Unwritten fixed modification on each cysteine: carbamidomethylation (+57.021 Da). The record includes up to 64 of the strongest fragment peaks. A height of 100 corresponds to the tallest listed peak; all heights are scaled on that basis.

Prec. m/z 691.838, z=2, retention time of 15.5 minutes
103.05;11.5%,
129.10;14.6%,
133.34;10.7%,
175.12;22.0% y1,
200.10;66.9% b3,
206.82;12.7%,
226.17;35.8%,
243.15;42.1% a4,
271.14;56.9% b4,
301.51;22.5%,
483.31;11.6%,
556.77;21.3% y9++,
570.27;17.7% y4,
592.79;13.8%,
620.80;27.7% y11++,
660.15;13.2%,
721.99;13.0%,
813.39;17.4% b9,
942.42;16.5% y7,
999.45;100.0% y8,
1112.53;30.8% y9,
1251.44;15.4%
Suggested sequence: AAGAIGEKDEHER (confident, 99%)
Formula: C56H91N19O22; Monoisotopic mass: 1381.6586 Da; Explained intensity: 71%; Bond coverage: 7 of 12; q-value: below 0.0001; Neutral mass: 1381.661 Da

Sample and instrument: Source species: Streptomyces peucetius subsp. caesius. Digestion protease: trypsin. Spectra were acquired by HCD fragmentation; the instrument was Q Exactive HF.